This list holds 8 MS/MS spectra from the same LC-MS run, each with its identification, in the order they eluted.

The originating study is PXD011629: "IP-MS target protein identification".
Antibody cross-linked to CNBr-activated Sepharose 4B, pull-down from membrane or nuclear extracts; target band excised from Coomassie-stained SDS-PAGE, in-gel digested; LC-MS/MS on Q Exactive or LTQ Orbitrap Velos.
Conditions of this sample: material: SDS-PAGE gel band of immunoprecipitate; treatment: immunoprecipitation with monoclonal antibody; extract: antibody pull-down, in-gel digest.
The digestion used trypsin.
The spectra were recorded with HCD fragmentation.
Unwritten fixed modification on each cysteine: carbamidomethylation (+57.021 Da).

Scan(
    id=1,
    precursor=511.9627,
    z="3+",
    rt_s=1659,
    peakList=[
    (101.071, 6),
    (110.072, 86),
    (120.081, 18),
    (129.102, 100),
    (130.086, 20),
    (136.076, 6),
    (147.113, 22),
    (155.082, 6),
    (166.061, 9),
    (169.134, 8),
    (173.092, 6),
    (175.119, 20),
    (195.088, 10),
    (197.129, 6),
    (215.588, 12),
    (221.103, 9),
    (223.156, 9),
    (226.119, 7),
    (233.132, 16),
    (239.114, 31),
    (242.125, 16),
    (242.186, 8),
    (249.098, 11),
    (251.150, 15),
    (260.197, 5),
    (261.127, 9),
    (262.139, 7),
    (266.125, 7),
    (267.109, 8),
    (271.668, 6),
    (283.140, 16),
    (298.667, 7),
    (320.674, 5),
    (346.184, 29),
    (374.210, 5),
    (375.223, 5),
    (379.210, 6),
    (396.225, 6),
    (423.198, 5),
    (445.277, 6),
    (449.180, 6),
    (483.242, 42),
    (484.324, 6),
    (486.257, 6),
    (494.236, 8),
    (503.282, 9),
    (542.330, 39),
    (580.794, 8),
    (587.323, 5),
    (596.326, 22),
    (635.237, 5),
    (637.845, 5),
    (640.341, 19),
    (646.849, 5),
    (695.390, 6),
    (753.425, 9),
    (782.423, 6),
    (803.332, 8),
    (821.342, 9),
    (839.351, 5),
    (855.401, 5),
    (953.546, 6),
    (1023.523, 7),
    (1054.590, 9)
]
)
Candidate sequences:
  LKTHTTVIHQLDK, confident
Fragment annotation: {"Q immonium": 101.071, "H immonium": 110.072, "y1-H2O": 129.102, "y1-NH3": 130.086, "y1": 147.113, "b2": 242.186, "y2": 262.139, "y5++": 320.674, "y3": 375.223, "int(IHQ)": 379.210, "y4-NH3": 486.257, "int(HQLD)": 494.236, "y4": 503.282, "y10-H2O++": 587.323, "y10++": 596.326, "y11-H2O++": 637.845, "y5": 640.341, "y11++": 646.849, "y6": 753.425, "y8": 953.546, "y9": 1054.590}
Another precursor seems to contribute: M[+15.9949]LLHSEQHPGQLK/3 at m/z 511.93, with y2 260.197, b2 261.127, b3 374.210, y4 445.277, y5 542.330, b7 855.401, y9 1023.523

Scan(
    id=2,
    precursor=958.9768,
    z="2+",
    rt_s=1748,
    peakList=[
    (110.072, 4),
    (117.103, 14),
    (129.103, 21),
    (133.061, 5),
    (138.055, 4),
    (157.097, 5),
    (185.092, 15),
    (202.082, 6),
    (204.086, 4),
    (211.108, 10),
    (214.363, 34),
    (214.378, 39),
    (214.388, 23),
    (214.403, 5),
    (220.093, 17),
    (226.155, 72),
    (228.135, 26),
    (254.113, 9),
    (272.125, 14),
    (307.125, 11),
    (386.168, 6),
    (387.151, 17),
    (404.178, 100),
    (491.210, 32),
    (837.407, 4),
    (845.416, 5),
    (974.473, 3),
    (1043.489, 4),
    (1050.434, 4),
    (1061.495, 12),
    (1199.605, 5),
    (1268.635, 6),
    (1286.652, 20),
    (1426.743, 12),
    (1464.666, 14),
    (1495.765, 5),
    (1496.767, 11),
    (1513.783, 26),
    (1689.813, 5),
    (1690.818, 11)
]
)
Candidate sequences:
  VQPKPPHGAAENSLSPSSN, probable
Fragment annotation: {"H immonium": 110.072, "y1": 133.061, "int(SP-CO)": 157.097, "int(SP)": 185.092, "y2-H2O": 202.082, "b2-NH3": 211.108, "y2": 220.093, "int(PK)": 226.155, "b2": 228.135, "int(AAE-H2O)": 254.113, "int(AAE)": 272.125, "y3": 307.125, "y4-H2O": 386.168, "y4-NH3": 387.151, "y4": 404.178, "y5": 491.210, "y17++": 845.416, "b14": 1426.743, "y15": 1464.666, "b15-H2O": 1495.765, "b15": 1513.783, "y17": 1689.813}

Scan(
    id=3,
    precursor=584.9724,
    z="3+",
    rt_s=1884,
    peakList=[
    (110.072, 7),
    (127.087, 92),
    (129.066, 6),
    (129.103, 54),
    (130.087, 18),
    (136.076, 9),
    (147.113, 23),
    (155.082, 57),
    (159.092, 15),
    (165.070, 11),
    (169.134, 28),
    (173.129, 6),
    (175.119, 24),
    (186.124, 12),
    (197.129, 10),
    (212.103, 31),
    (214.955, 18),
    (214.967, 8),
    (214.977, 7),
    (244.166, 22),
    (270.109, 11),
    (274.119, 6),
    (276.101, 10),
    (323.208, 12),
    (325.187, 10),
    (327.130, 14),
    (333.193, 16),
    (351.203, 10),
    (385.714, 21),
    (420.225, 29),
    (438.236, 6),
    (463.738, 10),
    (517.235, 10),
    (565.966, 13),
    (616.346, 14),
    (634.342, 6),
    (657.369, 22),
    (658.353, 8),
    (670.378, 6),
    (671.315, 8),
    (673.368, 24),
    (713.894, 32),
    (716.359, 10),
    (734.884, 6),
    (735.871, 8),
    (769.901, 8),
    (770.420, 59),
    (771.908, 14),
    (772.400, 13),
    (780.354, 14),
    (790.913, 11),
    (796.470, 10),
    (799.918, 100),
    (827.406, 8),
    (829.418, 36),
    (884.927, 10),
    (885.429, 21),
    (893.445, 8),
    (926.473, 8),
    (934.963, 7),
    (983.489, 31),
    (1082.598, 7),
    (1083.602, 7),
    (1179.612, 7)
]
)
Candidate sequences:
  GPGDSTRPSKPGPVSWK, confident
Fragment annotation: {"a2": 127.087, "y1-H2O": 129.103, "y1-NH3": 130.087, "y1": 147.113, "b2": 155.082, "W immonium": 159.092, "int(PV-CO)": 169.134, "int(PV)": 197.129, "b3": 212.103, "int(PGD)": 270.109, "int(SW)": 274.119, "b4": 327.130, "y2": 333.193, "int(PGPV)": 351.203, "y7++": 385.714, "y3": 420.225, "int(PGPVS)": 438.236, "y16+++": 565.966, "y5": 616.346, "y12++": 670.378, "b7": 671.315, "y6": 673.368, "y13++": 713.894, "y7": 770.420, "y15-H2O++": 790.913, "y15++": 799.918, "b10": 983.489, "y10": 1082.598, "y10 isotope": 1083.602}

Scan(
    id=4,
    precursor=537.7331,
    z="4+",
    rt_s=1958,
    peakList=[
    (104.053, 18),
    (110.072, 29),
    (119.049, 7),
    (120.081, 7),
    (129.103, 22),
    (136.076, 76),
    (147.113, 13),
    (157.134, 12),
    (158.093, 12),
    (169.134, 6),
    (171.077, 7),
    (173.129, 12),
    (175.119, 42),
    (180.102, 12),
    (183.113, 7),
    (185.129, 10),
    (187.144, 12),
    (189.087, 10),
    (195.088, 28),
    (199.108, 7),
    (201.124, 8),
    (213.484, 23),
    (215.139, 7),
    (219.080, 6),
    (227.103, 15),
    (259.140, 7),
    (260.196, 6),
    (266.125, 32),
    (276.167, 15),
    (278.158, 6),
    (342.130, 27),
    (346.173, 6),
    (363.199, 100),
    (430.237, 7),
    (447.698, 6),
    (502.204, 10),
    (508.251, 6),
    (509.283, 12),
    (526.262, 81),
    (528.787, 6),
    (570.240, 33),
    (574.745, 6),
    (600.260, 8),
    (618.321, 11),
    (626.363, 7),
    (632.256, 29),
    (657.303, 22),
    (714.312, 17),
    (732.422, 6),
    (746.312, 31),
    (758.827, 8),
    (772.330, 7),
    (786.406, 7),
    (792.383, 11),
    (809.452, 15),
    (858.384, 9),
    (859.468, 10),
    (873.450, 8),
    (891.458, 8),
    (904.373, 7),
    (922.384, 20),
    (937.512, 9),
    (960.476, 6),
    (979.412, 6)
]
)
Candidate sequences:
  LM[+15.9949]DHGQSHPEDIDMYSTR, confident
Fragment annotation: {"M immonium": 104.053, "H immonium": 110.072, "Y immonium": 136.076, "y1-NH3": 158.093, "int(ST-H2O)": 171.077, "y1": 175.119, "int(ST)": 189.087, "int(HG)": 195.088, "int(PE-CO)": 199.108, "int(PE)": 227.103, "y2-NH3": 259.140, "y2": 276.167, "int(PED)": 342.130, "y3-NH3": 346.173, "y3": 363.199, "y4-H2O": 508.251, "y4": 526.262, "b5": 570.240, "b10++": 574.745, "b11++": 632.256, "y5": 657.303, "b13++": 746.312, "y6": 772.330, "b8-CH4SO": 858.384, "b8-H2O": 904.373, "b8": 922.384}

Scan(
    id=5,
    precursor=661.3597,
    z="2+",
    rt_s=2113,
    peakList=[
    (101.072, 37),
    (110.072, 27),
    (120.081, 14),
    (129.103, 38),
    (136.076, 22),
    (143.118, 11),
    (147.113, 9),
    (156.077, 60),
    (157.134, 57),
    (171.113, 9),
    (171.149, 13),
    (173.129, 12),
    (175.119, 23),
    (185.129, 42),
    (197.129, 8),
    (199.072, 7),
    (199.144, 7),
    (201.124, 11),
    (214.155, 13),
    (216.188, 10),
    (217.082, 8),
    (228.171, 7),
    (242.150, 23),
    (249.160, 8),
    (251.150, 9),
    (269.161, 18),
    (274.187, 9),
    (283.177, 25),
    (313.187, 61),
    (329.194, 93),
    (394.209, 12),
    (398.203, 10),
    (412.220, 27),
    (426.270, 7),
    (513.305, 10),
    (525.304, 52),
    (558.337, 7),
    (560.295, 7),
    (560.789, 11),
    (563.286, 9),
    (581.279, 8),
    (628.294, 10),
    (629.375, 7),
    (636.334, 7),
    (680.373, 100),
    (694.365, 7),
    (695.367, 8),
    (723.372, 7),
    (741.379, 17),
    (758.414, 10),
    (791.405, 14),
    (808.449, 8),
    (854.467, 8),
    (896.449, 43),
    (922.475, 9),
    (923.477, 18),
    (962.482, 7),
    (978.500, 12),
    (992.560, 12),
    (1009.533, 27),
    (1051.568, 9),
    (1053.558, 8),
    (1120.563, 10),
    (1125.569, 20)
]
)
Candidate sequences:
  ALQLSEPGKEIH, confident
Fragment annotation: {"Q immonium": 101.072, "H immonium": 110.072, "y1": 156.077, "a2": 157.134, "int(LS-CO)": 173.129, "b2": 185.129, "int(SE-H2O)": 199.072, "int(LS)": 201.124, "int(LQ-CO)": 214.155, "int(SE)": 217.082, "int(LQ)": 242.150, "y2-H2O": 251.150, "y2": 269.161, "int(PGK)": 283.177, "b3": 313.187, "y3": 398.203, "int(EPGK)": 412.220, "b4": 426.270, "b5": 513.305, "int(PGKEI)": 525.304, "y10-H2O++": 560.295, "y10-NH3++": 560.789, "y6": 680.373, "y7-H2O": 791.405, "y8": 896.449, "y9": 1009.533, "b10": 1053.558, "y10-NH3": 1120.563}

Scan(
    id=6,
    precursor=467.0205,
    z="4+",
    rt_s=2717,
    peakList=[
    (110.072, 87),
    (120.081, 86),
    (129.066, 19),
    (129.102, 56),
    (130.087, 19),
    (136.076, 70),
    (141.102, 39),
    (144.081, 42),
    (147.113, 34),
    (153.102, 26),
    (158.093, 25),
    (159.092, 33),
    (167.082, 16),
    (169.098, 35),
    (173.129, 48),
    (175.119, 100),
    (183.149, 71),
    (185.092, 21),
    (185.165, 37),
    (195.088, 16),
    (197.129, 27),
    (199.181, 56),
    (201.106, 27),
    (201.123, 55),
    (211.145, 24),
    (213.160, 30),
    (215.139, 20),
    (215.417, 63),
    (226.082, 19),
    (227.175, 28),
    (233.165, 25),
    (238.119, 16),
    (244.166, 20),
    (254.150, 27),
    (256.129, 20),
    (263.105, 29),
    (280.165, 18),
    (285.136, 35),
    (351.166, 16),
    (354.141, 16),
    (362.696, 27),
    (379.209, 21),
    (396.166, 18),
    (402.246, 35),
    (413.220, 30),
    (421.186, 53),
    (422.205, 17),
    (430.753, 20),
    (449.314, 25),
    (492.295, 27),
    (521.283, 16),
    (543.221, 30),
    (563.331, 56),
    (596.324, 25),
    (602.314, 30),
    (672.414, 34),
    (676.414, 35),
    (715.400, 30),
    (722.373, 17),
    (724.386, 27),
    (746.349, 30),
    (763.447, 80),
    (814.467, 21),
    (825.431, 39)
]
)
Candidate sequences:
  KSVTGEIVLITGAGHGIGR, probable
Fragment annotation: {"H immonium": 110.072, "y1-NH3": 158.093, "y1": 175.119, "y8++": 362.696, "y4": 402.246, "y9++": 413.220, "y6": 596.324, "b6": 602.314, "b7": 715.400, "y8": 724.386, "b8": 814.467, "y9": 825.431}

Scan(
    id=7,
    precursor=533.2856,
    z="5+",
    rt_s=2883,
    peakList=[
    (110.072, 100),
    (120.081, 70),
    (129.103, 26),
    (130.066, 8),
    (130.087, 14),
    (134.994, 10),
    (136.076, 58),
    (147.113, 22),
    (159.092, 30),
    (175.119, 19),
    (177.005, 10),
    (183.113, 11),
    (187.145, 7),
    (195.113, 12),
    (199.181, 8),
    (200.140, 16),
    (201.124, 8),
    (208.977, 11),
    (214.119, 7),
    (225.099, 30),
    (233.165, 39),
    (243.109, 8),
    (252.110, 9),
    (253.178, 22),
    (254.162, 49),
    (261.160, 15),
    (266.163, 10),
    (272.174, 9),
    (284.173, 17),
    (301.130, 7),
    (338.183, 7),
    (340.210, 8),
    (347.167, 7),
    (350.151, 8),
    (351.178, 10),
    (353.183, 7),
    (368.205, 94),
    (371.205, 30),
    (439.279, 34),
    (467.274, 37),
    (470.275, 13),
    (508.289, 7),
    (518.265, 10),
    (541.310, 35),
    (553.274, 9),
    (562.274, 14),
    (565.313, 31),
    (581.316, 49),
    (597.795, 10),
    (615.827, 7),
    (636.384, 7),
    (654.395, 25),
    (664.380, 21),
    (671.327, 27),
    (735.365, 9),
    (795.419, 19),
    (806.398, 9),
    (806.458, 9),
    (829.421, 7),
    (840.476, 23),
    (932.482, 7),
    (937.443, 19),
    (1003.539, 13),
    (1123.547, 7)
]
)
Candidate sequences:
  RPNVNLTSNHLLYHYWIAVSHK, confident
Fragment annotation: {"H immonium": 110.072, "y1-H2O": 129.103, "y1-NH3": 130.087, "Y immonium": 136.076, "y1": 147.113, "W immonium": 159.092, "int(NV)": 214.119, "int(SH)": 225.099, "int(NH)": 252.110, "b2": 254.162, "y2-H2O": 266.163, "y2": 284.173, "int(YH)": 301.130, "a3": 340.210, "int(YW)": 350.151, "b3-NH3": 351.178, "b3": 368.205, "y3": 371.205, "a4": 439.279, "b4": 467.274, "y4": 470.275, "y5": 541.310, "b5": 581.316, "y6-H2O": 636.384, "y6": 654.395, "y7": 840.476, "y8": 1003.539}

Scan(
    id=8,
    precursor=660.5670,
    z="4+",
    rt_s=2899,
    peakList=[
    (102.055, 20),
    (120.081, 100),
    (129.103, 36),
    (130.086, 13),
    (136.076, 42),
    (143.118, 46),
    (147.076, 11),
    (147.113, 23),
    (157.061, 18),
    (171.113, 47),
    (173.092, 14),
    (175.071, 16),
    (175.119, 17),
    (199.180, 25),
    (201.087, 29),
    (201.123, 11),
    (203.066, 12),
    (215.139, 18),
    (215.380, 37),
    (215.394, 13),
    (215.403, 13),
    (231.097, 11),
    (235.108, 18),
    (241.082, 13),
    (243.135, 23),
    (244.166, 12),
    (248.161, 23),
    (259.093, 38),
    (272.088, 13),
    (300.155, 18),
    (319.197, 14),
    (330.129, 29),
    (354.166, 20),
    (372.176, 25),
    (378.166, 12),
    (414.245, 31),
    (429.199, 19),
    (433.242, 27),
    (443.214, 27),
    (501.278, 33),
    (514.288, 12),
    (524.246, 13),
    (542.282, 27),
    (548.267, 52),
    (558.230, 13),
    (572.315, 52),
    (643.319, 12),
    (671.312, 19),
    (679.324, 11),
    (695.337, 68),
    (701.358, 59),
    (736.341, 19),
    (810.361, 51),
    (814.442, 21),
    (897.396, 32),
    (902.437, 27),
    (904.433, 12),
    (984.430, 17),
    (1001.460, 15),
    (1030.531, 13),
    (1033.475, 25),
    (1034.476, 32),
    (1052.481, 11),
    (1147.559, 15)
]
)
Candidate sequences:
  VAEELIFGTDHITTGASSDFDNATK, confident
Fragment annotation: {"E immonium": 102.055, "F immonium": 120.081, "y1-H2O": 129.103, "y1-NH3": 130.086, "a2": 143.118, "y1": 147.113, "b2": 171.113, "y2": 248.161, "b3": 300.155, "y3": 319.197, "int(AEE)": 330.129, "int(EEL-H2O)": 354.166, "int(EEL)": 372.176, "b4": 429.199, "y4": 433.242, "int(AEEL)": 443.214, "a5": 514.288, "b5": 542.282, "y5": 548.267, "y6": 695.337, "y7": 810.361, "y8": 897.396, "y9": 984.430}
Another precursor seems to contribute: EPYGHLGPAELLEASPAAR/3 at m/z 660.01, with y1 175.119, y4 414.245, y5 501.278, y6 572.315, y7 701.358, y8 814.442